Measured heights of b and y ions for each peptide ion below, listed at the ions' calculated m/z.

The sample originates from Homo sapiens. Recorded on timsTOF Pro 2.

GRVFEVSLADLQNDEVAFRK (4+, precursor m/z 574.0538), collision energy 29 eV
m=303.214 i=202 [y(2)]
m=313.198 i=175 [b(3)]
m=344.692 i=38 [b(6)²⁺]
m=388.208 i=182 [b(7)²⁺]
m=450.282 i=311 [y(3)]
m=460.267 i=224 [b(4)]
m=489.754 i=199 [y(8)²⁺]
m=521.319 i=358 [y(4)]
m=553.783 i=537 [y(9)²⁺]
m=589.309 i=787 [b(5)]
m=610.325 i=828 [y(10)²⁺]
m=620.388 i=152 [y(5)]
m=658.354 i=150 [b(12)²⁺]
m=667.839 i=301 [y(11)²⁺]
m=688.378 i=653 [b(6)]
m=703.357 i=1000 [y(12)²⁺]
m=715.375 i=175 [b(13)²⁺]
m=749.430 i=204 [y(6)]
m=759.899 i=349 [y(13)²⁺]
m=775.410 i=106 [b(7)]
m=803.415 i=352 [y(14)²⁺]
m=837.410 i=97 [b(15)²⁺]
m=864.457 i=166 [y(7)]
m=888.494 i=227 [b(8)]
m=917.471 i=172 [y(16)²⁺]
m=959.531 i=132 [b(9)]
m=978.500 i=247 [y(8)]
m=1074.558 i=174 [b(10)]
m=1106.559 i=59 [y(9)]
m=1334.670 i=165 [y(11)]
m=1405.707 i=115 [y(12)]

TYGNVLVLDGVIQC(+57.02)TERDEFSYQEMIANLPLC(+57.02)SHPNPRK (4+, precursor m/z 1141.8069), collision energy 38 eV
m=265.118 i=883 [b(2)]
m=436.183 i=716 [b(4)]
m=535.251 i=1000 [b(5)]
m=648.335 i=636 [b(6)]
m=747.404 i=531 [b(7)]
m=860.488 i=358 [b(8)]
m=938.980 i=475 [y(16)²⁺]
m=975.515 i=506 [b(9)]
m=1131.604 i=204 [b(11)]
m=1199.073 i=710 [b(21)²⁺]
m=1244.688 i=661 [b(12)]
m=1318.705 i=68 [y(11)]
m=1344.634 i=340 [b(23)²⁺]
m=1531.218 i=704 [b(26)²⁺]

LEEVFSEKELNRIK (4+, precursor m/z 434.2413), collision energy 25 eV
m=372.177 i=497 [b(3)]
m=515.306 i=713 [y(8)²⁺]
m=530.341 i=400 [y(4)]
m=558.822 i=773 [y(9)²⁺]
m=632.356 i=746 [y(10)²⁺]
m=643.425 i=330 [y(5)]
m=681.891 i=1000 [y(11)²⁺]
m=772.468 i=368 [y(6)]
m=1116.637 i=211 [y(9)]
m=1263.706 i=454 [y(10)]

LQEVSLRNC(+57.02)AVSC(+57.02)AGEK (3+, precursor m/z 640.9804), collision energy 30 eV
m=242.150 i=403 [b(2)]
m=276.155 i=200 [y(2)]
m=326.142 i=171 [y(6)²⁺]
m=333.177 i=300 [y(3)]
m=371.193 i=280 [b(3)]
m=470.261 i=312 [b(4)]
m=550.779 i=175 [b(9)²⁺]
m=557.293 i=34 [b(5)]
m=564.245 i=151 [y(5)]
m=586.298 i=203 [b(10)²⁺]
m=626.282 i=103 [y(11)²⁺]
m=635.832 i=203 [b(11)²⁺]
m=651.277 i=163 [y(6)]
m=670.377 i=17 [b(6)]
m=682.824 i=102 [y(12)²⁺]
m=726.340 i=258 [y(13)²⁺]
m=750.345 i=137 [y(7)]
m=759.364 i=192 [b(13)²⁺]
m=775.874 i=363 [y(14)²⁺]
m=821.382 i=217 [y(8)]
m=826.478 i=93 [b(7)]
m=840.396 i=1000 [y(15)²⁺]
m=887.914 i=185 [b(16)²⁺]
m=904.425 i=197 [y(16)²⁺]
m=981.413 i=98 [y(9)]
m=1100.552 i=71 [b(9)]
m=1364.641 i=34 [y(12)]

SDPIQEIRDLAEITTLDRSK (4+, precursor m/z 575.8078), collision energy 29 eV
m=390.246 i=96 [y(3)]
m=410.730 i=1000 [y(7)²⁺]
m=505.273 i=867 [y(4)]
m=541.262 i=340 [b(5)]
m=618.357 i=638 [y(5)]
m=681.367 i=776 [y(12)²⁺]
m=719.405 i=521 [y(6)]
m=820.452 i=431 [y(7)]
m=880.481 i=580 [y(15)²⁺]
m=933.536 i=553 [y(8)]
m=944.510 i=718 [y(16)²⁺]
m=1001.052 i=590 [y(17)²⁺]
m=1049.579 i=367 [y(18)²⁺]
m=1062.579 i=144 [y(9)]
m=1167.600 i=133 [b(10)]

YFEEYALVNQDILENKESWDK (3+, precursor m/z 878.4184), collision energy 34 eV
m=440.182 i=220 [b(3)]
m=569.224 i=497 [b(4)]
m=574.783 i=785 [y(9)²⁺]
m=688.838 i=441 [y(11)²⁺]
m=732.288 i=420 [b(5)]
m=752.868 i=759 [y(12)²⁺]
m=803.325 i=472 [b(6)]
m=809.889 i=744 [y(13)²⁺]
m=859.423 i=580 [y(14)²⁺]
m=915.965 i=385 [y(15)²⁺]
m=916.409 i=282 [b(7)]
m=951.484 i=410 [y(16)²⁺]
m=1015.477 i=256 [b(8)]
m=1033.016 i=651 [y(17)²⁺]
m=1097.537 i=456 [y(18)²⁺]
m=1129.520 i=144 [b(9)]
m=1148.558 i=138 [y(9)]
m=1162.058 i=1000 [y(19)²⁺]
m=1235.592 i=246 [y(20)²⁺]

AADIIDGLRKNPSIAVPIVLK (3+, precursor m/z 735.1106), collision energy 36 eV
m=258.108 i=280 [b(3)]
m=334.739 i=729 [y(6)²⁺]
m=359.265 i=551 [y(3)]
m=371.193 i=458 [b(4)]
m=484.277 i=413 [b(5)]
m=518.842 i=1000 [y(10)²⁺]
m=569.402 i=231 [y(5)]
m=584.328 i=213 [b(11)²⁺]
m=599.304 i=342 [b(6)]
m=632.854 i=547 [b(12)²⁺]
m=656.325 i=355 [b(7)]
m=668.471 i=493 [y(6)]
m=732.912 i=271 [b(14)²⁺]
m=739.508 i=391 [y(7)]
m=768.431 i=591 [b(15)²⁺]
m=769.409 i=373 [b(8)]
m=803.014 i=907 [y(15)²⁺]
m=817.965 i=462 [b(16)²⁺]
m=852.592 i=373 [y(8)]
m=860.528 i=671 [y(16)²⁺]
m=866.491 i=422 [b(17)²⁺]
m=917.070 i=160 [y(17)²⁺]
m=923.033 i=396 [b(18)²⁺]
m=925.510 i=427 [b(9)]
m=939.624 i=62 [y(9)]
m=972.568 i=467 [b(19)²⁺]
m=973.612 i=53 [y(18)²⁺]
m=1029.109 i=369 [b(20)²⁺]
m=1031.125 i=187 [y(19)²⁺]
m=1036.677 i=182 [y(10)]
m=1053.605 i=413 [b(10)]
m=1066.644 i=244 [y(20)²⁺]
m=1167.648 i=187 [b(11)]

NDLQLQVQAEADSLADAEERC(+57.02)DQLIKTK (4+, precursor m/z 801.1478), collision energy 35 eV
m=230.077 i=315 [b(2)]
m=248.160 i=215 [y(2)]
m=343.161 i=148 [b(3)]
m=376.255 i=264 [y(3)]
m=471.220 i=830 [b(4)]
m=489.340 i=151 [y(4)]
m=584.304 i=924 [b(5)]
m=602.424 i=321 [y(5)]
m=645.845 i=354 [y(10)²⁺]
m=710.367 i=303 [y(11)²⁺]
m=712.362 i=612 [b(6)]
m=730.482 i=212 [y(6)]
m=745.885 i=376 [y(12)²⁺]
m=803.399 i=321 [y(13)²⁺]
m=811.431 i=709 [b(7)]
m=838.917 i=267 [y(14)²⁺]
m=895.459 i=606 [y(15)²⁺]
m=938.975 i=497 [y(16)²⁺]
m=939.489 i=215 [b(8)]
m=996.489 i=348 [y(17)²⁺]
m=1005.540 i=343 [y(8)]
m=1010.527 i=82 [b(9)]
m=1032.007 i=1000 [y(18)²⁺]
m=1096.529 i=830 [y(19)²⁺]
m=1132.047 i=455 [y(20)²⁺]
m=1139.569 i=133 [b(10)]
m=1179.037 i=197 [b(21)²⁺]
m=1196.076 i=233 [y(21)²⁺]
m=1245.611 i=179 [y(22)²⁺]
m=1413.664 i=58 [b(25)²⁺]

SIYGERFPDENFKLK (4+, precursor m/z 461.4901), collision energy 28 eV
m=260.197 i=724 [y(2)]
m=388.292 i=372 [y(3)]
m=535.360 i=717 [y(4)]
m=649.403 i=531 [y(5)]
m=706.352 i=814 [b(6)]
m=711.872 i=1000 [y(11)²⁺]
m=740.383 i=910 [y(12)²⁺]
m=778.446 i=579 [y(6)]
m=893.473 i=372 [y(7)]
m=990.525 i=407 [y(8)]
m=1065.500 i=510 [b(9)]

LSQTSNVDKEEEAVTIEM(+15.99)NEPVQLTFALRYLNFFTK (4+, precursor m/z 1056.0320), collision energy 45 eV
m=201.123 i=242 [b(2)]
m=430.230 i=621 [b(4)]
m=517.262 i=569 [b(5)]
m=616.294 i=869 [b(11)²⁺]
m=680.815 i=830 [b(12)²⁺]
m=716.334 i=751 [b(13)²⁺]
m=730.373 i=392 [b(7)]
m=765.868 i=921 [b(14)²⁺]
m=816.392 i=366 [b(15)²⁺]
m=845.400 i=588 [b(8)]
m=881.488 i=856 [y(14)²⁺]
m=931.022 i=608 [y(15)²⁺]
m=937.455 i=686 [b(17)²⁺]
m=973.495 i=327 [b(9)]
m=979.549 i=771 [y(16)²⁺]
m=1010.973 i=856 [b(18)²⁺]
m=1044.070 i=418 [y(17)²⁺]
m=1067.994 i=667 [b(19)²⁺]
m=1101.091 i=549 [y(18)²⁺]
m=1132.515 i=621 [b(20)²⁺]
m=1174.609 i=314 [y(19)²⁺]
m=1201.673 i=281 [y(9)]
m=1239.130 i=1000 [y(20)²⁺]
m=1295.672 i=471 [y(21)²⁺]
m=1346.196 i=739 [y(22)²⁺]
m=1360.623 i=569 [b(12)]
m=1395.730 i=712 [y(23)²⁺]
m=1431.660 i=614 [b(13)]
m=1530.728 i=157 [b(14)]
m=1631.776 i=314 [b(15)]